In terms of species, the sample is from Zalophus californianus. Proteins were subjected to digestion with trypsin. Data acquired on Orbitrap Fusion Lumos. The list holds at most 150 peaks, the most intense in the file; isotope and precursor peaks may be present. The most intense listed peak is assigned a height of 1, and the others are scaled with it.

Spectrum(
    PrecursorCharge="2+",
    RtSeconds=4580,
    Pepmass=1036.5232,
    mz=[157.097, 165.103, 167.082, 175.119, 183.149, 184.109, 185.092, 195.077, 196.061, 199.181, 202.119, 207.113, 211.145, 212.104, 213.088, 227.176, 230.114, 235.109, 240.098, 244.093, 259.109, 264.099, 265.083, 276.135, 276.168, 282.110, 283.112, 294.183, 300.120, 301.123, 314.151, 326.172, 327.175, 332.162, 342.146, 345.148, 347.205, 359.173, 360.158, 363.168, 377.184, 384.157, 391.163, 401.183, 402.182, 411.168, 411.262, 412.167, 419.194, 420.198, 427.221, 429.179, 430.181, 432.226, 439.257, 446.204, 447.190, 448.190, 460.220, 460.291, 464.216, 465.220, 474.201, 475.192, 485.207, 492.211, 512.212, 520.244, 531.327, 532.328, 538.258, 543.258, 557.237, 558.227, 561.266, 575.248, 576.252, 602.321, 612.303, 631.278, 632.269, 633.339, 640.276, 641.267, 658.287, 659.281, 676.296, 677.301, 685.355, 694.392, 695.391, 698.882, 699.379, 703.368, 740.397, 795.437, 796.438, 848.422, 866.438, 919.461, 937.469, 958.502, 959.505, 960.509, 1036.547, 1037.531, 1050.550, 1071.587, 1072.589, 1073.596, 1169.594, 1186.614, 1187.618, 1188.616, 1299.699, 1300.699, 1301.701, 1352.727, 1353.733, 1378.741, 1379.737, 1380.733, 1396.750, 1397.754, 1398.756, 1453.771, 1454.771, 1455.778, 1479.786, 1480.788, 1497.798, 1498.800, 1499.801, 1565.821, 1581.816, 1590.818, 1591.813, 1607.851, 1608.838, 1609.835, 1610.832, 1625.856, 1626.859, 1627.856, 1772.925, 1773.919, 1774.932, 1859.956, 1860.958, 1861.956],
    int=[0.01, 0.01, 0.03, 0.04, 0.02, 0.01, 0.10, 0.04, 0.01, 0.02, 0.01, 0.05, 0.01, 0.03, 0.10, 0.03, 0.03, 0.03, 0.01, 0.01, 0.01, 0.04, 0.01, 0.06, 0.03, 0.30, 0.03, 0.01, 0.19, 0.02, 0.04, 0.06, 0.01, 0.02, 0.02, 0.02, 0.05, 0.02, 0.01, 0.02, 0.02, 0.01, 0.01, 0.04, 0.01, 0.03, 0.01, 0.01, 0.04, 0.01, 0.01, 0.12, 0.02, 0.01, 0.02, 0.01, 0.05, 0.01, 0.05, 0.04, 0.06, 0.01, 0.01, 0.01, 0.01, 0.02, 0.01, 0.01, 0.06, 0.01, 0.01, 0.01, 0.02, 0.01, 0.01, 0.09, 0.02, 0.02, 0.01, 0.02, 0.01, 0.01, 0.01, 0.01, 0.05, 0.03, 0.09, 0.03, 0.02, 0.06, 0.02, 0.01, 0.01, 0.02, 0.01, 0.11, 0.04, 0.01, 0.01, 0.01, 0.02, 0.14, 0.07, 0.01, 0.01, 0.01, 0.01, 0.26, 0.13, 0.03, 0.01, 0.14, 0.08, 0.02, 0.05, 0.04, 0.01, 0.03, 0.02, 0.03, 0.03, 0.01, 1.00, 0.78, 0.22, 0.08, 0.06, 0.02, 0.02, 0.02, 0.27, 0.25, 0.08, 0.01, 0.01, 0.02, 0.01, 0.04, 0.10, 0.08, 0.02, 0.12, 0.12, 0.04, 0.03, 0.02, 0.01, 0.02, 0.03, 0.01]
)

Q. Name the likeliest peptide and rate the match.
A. DPSFQTPLDLYTYALATR (prob. 0.99)

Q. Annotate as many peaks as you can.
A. 175.119 (y1+); 183.149 (int PL-CO); 185.092 (a2+); 195.077 (b2-H2O+); 202.119 (int QT-CO); 207.113 (int SF-CO); 211.145 (int PL); 212.104 (int QT-H2O); 213.088 (b2+); 230.114 (int QT); 235.109 (int SF); 276.135 (int FQ); 276.168 (y2+); 282.110 (b3-H2O+); 283.112 (b3-H2O+ 13C); 300.120 (b3+); 301.123 (b3+ 13C); 314.151 (int PSF-H2O); 326.172 (int PLD); 327.175 (int PLD 13C); 332.162 (int PSF); 347.205 (y3+); 359.173 (int FQT-H2O); 363.168 (int SFQ); 377.184 (int FQT); 419.194 (a4+); 420.198 (a4+ 13C); 427.221 (int TPLD); 429.179 (b4-H2O+); 430.181 (b4-H2O+ 13C); 439.257 (int PLDL); 447.190 (b4+); 448.190 (b4+ 13C); 460.220 (int PSFQ); 460.291 (y4+); 464.216 (int SFQT); 465.220 (int SFQT 13C); 531.327 (y5+); 532.328 (y5+ 13C); 557.237 (b5-H2O+); 558.227 (b5-NH3+); 561.266 (int PSFQT); 575.248 (b5+); 576.252 (b5+ 13C); 602.321 (int PLDLY); 658.287 (b6-H2O+); 676.296 (b6+); 677.301 (b6+ 13C); 694.392 (y6+); 695.391 (y6+ 13C); 698.882 (y12++); 699.379 (y12++ 13C); 703.368 (int PLDLYT); 740.397 (y13-H2O++); 795.437 (y7+); 796.438 (y7+ 13C); 958.502 (y8+); 959.505 (y8+ 13C); 960.509 (y8+ 13C2); 1071.587 (y9+); 1072.589 (y9+ 13C); 1073.596 (y9+ 13C2); 1169.594 (y10-NH3+); 1186.614 (y10+); 1187.618 (y10+ 13C); 1188.616 (y10+ 13C2); 1299.699 (y11+); 1300.699 (y11+ 13C); 1301.701 (y11+ 13C2); 1378.741 (y12-H2O+); 1379.737 (y12-NH3+); 1380.733 (y12-NH3+ 13C); 1396.750 (y12+); 1397.754 (y12+ 13C); 1398.756 (y12+ 13C2); 1479.786 (y13-H2O+); 1480.788 (y13-H2O+ 13C); 1497.798 (y13+); 1498.800 (y13+ 13C); 1499.801 (y13+ 13C2); 1607.851 (y14-H2O+); 1608.838 (y14-NH3+); 1609.835 (y14-NH3+ 13C); 1610.832 (y14-NH3+ 13C2); 1625.856 (y14+); 1626.859 (y14+ 13C); 1627.856 (y14+ 13C2); 1772.925 (y15+); 1773.919 (y15+ 13C); 1774.932 (y15+ 13C2); 1859.956 (y16+); 1860.958 (y16+ 13C); 1861.956 (y16+ 13C2)